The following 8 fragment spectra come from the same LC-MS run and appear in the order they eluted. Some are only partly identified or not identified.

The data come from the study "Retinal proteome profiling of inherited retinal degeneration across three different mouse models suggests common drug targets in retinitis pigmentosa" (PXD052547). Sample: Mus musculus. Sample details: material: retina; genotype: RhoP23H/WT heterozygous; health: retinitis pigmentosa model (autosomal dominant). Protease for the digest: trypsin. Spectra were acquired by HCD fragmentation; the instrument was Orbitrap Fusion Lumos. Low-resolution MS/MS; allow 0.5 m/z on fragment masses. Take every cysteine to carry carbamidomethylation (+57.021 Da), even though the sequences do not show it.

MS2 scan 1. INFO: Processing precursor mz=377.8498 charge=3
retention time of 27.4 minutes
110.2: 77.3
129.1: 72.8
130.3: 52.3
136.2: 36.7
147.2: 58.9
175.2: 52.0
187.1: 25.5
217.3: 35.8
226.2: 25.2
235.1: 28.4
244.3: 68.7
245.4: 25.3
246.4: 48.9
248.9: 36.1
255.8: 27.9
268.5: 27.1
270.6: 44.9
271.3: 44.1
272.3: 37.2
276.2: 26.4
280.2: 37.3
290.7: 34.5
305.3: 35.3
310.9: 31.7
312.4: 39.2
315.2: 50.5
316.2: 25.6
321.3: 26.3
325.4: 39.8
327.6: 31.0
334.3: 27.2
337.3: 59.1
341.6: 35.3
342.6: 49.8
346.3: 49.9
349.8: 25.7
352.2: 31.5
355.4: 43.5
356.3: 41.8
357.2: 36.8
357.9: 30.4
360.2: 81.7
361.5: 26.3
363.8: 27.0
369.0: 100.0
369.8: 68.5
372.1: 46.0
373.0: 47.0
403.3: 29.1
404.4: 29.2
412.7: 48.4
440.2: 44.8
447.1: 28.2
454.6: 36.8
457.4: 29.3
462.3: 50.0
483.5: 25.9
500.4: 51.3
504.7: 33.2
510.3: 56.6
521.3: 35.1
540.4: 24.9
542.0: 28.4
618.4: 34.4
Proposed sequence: KAAADDGEEPK selected as M+1 [99%]
Bonds covered: 6 of 10
From protein: DNA repair nuclease/redox regulator APEX1 (Apex1, P28352)
Position in protein: 7-17
Taxon: Mus musculus
Observed mass: 1130.528 Da (M+1 peak)
Identified fragments: 147.2 -> y1, 244.3 -> y2, 280.2 -> y5²⁺, 271.3 -> b3, 457.4 -> b5, 315.2 -> b7²⁺, 226.2 -> y2-H2O

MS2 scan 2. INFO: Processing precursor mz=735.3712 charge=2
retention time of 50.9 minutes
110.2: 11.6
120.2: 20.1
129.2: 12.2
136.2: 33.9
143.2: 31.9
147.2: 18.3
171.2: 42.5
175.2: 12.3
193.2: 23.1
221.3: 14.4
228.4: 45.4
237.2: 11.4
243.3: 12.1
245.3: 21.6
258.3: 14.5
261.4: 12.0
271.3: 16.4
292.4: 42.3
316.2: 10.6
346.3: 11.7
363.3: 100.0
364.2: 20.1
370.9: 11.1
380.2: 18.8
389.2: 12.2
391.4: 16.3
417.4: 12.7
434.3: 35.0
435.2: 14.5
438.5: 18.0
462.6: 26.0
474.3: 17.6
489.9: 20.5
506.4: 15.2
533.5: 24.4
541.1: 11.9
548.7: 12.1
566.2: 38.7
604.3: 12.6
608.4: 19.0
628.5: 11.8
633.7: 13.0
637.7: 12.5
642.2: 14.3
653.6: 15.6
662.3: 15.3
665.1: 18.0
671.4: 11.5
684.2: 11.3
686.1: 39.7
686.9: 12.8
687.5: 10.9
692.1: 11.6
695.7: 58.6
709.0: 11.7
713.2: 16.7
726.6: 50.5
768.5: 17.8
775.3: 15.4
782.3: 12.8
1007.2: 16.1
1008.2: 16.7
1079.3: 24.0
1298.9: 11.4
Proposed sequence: VAGYAAQ(deam)LEQYQK [95%]
Bonds covered: 10 of 12
From protein: Alpha-soluble NSF attachment protein (Napa, Q9DB05)
Position in protein: 168-180
Taxon: Mus musculus
Observed mass: 1468.728 Da
Identified fragments: 147.2 -> y1, 438.5 -> y3, 566.2 -> y4, 695.7 -> y5, 686.1 -> y12²⁺, 171.2 -> b2, 228.4 -> b3, 391.4 -> b4, 462.6 -> b5, 533.5 -> b6, 258.3 -> y2-NH3, 143.2 -> a2, 363.3 -> a4, 726.6 -> precursor-H2O²⁺, 136.2 -> imm(Y)

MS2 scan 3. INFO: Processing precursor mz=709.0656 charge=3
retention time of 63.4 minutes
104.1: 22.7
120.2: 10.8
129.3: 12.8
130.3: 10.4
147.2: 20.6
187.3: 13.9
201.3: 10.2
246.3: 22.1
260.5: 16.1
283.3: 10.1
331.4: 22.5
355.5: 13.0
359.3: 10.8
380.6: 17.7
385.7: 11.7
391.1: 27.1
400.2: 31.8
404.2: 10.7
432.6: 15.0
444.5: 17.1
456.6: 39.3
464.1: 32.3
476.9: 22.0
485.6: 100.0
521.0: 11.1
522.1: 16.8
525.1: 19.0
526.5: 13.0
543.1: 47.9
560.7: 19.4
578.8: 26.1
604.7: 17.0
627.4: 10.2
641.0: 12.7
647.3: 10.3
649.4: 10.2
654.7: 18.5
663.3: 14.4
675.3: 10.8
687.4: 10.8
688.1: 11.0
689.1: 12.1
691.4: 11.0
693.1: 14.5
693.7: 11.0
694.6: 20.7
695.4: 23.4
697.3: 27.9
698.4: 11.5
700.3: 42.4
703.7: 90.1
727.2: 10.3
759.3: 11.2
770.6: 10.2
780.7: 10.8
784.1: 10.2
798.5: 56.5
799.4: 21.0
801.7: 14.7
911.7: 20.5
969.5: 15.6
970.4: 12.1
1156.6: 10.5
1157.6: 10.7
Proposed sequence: RPISADSAIMNPASK(carb)VIALK [90%]
Bonds covered: 11 of 19
Observed mass: 2124.175 Da
Identified fragments: 147.2 -> y1, 260.5 -> y2, 331.4 -> y3, 444.5 -> y4, 801.7 -> y7, 969.5 -> y9, 485.6 -> y9²⁺, 700.3 -> y13²⁺, 798.5 -> b8, 400.2 -> b8²⁺, 911.7 -> b9, 456.6 -> b9²⁺, 522.1 -> b10²⁺, 1156.6 -> b11, 578.8 -> b11²⁺, 627.4 -> b12²⁺, 663.3 -> b13²⁺, 526.5 -> y5-NH3, 129.3 -> a1 or y1-H2O, 104.1 -> imm(M), 799.4 -> b8 M+1, 970.4 -> y9 M+1

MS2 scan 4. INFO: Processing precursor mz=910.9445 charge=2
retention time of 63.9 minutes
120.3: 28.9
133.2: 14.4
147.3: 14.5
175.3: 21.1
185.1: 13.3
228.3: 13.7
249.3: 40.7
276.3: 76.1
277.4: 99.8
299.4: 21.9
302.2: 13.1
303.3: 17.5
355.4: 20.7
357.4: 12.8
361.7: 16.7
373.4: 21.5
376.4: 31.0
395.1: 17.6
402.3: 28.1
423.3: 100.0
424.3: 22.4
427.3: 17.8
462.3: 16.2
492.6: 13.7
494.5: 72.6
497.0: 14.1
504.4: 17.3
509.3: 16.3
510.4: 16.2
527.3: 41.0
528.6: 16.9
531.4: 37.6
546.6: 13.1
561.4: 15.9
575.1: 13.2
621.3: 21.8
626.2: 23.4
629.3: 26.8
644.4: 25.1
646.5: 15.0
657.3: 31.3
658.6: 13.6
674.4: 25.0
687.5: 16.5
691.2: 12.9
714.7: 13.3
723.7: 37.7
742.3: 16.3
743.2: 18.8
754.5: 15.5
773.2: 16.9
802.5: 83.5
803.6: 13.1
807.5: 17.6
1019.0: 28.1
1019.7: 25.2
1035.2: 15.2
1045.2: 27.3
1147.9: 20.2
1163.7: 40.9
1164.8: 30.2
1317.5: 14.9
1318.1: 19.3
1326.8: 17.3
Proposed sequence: FEVQGLQPN(deam)GEEMTLK [90%]; FEVQGLQ(deam)PNGEEMTLK [5%]
Too few site-determining ions to place the modification firmly.
Bonds covered: 10 of 15
From protein: Ubiquitin-like modifier-activating enzyme 1 (Uba1, Q02053)
Position in protein: 958-973
Taxon: Mus musculus
Observed mass: 1819.874 Da
Identified fragments, assuming the first: 147.3 -> y1, 492.6 -> y4, 621.3 -> y5, 807.5 -> y7, 1317.5 -> y12, 723.7 -> y13²⁺, 773.2 -> y14²⁺, 277.4 -> b2, 376.4 -> b3, 504.4 -> b4, 561.4 -> b5, 674.4 -> b6, 802.5 -> b7, 657.3 -> b6-NH3, 249.3 -> a2, 646.5 -> a6, 803.6 -> b7 M+1

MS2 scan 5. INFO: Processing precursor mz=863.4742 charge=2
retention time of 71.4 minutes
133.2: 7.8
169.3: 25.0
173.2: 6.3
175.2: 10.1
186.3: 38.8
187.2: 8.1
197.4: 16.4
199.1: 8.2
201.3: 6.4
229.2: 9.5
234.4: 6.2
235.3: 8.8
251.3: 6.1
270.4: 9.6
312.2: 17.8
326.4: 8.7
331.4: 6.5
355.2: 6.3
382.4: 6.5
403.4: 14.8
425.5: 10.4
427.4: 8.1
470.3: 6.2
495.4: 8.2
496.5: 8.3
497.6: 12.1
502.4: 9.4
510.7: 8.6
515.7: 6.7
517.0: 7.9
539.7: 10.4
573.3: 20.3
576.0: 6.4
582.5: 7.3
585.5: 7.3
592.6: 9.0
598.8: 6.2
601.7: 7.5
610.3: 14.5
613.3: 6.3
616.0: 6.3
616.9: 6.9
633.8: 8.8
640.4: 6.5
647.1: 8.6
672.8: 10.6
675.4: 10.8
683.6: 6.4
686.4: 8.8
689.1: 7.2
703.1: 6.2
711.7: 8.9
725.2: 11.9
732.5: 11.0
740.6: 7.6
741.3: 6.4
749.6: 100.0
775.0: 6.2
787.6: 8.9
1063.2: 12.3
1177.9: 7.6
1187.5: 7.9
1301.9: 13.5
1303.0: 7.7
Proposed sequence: IDPVN(deam)GQITTIAVLDR [60%]; IDPVNGQ(deam)ITTIAVLDR [40%]
Too few site-determining ions to place the modification firmly.
From protein: Cadherin-2 (Cdh2, P15116)
Position in protein: 546-561
Taxon: Mus musculus
Observed mass: 1724.934 Da
Identified fragments, assuming the first: 175.2 -> y1, 403.4 -> y3, 502.4 -> y4, 573.3 -> y5, 686.4 -> y6, 787.6 -> y7, 1301.9 -> y12, 749.6 -> y14²⁺, 229.2 -> b2, 326.4 -> b3, 425.5 -> b4, 740.6 -> y14-H2O²⁺, 201.3 -> a2, 1303.0 -> y12 M+1

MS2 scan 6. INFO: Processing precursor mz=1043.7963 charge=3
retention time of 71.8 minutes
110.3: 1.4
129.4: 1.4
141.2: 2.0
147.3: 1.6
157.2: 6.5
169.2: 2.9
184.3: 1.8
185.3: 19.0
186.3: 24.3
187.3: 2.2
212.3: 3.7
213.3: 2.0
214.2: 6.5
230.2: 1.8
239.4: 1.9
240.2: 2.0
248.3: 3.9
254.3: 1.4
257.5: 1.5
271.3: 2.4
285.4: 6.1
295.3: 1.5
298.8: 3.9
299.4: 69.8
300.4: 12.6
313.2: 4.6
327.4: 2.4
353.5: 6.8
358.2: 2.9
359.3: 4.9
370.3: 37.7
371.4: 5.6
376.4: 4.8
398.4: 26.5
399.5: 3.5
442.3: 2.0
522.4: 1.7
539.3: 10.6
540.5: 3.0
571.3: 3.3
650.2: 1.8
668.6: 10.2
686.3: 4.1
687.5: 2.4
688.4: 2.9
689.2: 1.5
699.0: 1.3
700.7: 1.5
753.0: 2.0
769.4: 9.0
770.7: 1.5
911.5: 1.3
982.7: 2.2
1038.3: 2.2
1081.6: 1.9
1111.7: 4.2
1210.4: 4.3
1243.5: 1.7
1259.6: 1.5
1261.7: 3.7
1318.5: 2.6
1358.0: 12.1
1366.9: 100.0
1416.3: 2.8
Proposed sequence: IANVPN(deam)TEEDEHFCDFVDNLTEYQTK [65%]; IANVPNTEEDEHFCDFVDNLTEYQTK selected as M+1 [5%]
Deamidation and a 13C precursor both add about 1 Da.
Observed mass: 3128.367 Da
Identified fragments, assuming the first: 248.3 -> y2, 376.4 -> y3, 539.3 -> y4, 668.6 -> y5, 769.4 -> y6, 1111.7 -> y9, 1210.4 -> y19²⁺, 1318.5 -> y21²⁺, 1366.9 -> y22²⁺, 1416.3 -> y23²⁺, 982.7 -> y24³⁺, 185.3 -> b2, 299.4 -> b3, 398.4 -> b4, 358.2 -> y3-H2O, 359.3 -> y3-NH3, 157.2 -> a2, 271.3 -> a3, 370.3 -> a4, 1358.0 -> y11 or y22-H2O²⁺, 110.3 -> imm(H), 399.5 -> b4 M+1, 540.5 -> y4 M+1

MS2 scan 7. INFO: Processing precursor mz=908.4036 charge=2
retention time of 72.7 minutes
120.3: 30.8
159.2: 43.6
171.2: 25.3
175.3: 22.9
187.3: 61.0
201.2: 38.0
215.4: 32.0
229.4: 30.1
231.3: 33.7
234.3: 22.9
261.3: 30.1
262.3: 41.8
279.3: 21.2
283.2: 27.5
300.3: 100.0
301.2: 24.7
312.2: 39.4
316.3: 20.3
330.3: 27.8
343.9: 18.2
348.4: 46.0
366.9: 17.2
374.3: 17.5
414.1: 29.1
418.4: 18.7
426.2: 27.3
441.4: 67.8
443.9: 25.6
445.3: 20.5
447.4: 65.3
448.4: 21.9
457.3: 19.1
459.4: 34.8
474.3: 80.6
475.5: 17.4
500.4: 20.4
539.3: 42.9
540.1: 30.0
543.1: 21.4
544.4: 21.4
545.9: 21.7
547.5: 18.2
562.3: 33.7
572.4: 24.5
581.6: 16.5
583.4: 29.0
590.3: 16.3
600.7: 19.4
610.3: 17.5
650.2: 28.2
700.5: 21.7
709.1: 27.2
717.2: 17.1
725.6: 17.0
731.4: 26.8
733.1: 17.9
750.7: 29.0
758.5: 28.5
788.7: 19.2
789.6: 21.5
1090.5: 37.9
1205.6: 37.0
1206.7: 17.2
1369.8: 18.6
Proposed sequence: DLTEIQCDMFDVNSK selected as M+1 [99%]
Bonds covered: 9 of 14
From protein: Microtubule-actin cross-linking factor 1, isoforms 1/2/3/4 (Macf1, Q9QXZ0)
Position in protein: 4393-4407
Taxon: Mus musculus
Observed mass: 1814.793 Da (M+1 peak)
Identified fragments: 234.3 -> y2, 348.4 -> y3, 447.4 -> y4, 562.3 -> y5, 229.4 -> b2, 330.3 -> b3, 459.4 -> b4, 572.4 -> b5, 700.5 -> b6, 312.2 -> b3-H2O, 441.4 -> b4-H2O, 201.2 -> a2, 544.4 -> a5 or y5-H2O, 120.3 -> imm(F), 448.4 -> y4 M+1

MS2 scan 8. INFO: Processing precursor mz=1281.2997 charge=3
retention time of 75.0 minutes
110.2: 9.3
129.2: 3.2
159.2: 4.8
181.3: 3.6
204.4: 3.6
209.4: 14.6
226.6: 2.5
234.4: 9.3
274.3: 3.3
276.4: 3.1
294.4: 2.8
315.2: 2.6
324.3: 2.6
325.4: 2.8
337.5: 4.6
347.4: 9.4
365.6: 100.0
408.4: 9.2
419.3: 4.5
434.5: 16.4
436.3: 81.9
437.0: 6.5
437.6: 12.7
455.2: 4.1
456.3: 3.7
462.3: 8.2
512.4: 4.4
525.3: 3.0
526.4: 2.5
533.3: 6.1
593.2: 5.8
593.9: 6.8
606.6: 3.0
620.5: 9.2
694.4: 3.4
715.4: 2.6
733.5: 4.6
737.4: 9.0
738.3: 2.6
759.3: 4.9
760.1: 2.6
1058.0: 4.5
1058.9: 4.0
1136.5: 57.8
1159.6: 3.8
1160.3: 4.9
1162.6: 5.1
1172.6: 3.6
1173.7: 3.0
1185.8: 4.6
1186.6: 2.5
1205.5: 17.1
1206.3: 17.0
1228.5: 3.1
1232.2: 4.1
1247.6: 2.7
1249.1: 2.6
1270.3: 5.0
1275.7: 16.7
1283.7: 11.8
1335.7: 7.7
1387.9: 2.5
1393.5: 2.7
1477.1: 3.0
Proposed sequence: VQHAPPEMGPQPSAEASWQFFMSDKPLNLSVSLSK selected as M+1 [80%]; VQHAPPEMGPQPSAEASWQ(deam)FFMSDKPLNLSVSLSK [10%]
From protein: S-arrestin (Sag, P20443)
Position in protein: 178-212
Taxon: Mus musculus
Observed mass: 3840.877 Da (M+1 peak)
Identified fragments, assuming the first: 234.4 -> y2, 347.4 -> y3, 434.5 -> y4, 620.5 -> y6, 733.5 -> y7, 1058.0 -> y10, 1185.8 -> y11, 1387.9 -> y13, 760.1 -> y14²⁺, 1205.5 -> y33³⁺, 365.6 -> b3, 436.3 -> b4, 759.3 -> b7, 1172.6 -> b11, 129.2 -> y1-H2O, 1283.7 -> y12-NH3, 419.3 -> b4-NH3, 337.5 -> a3, 408.4 -> a4, 110.2 -> imm(H), 159.2 -> imm(W), 1173.7 -> b11 M+1, 1186.6 -> y11 M+1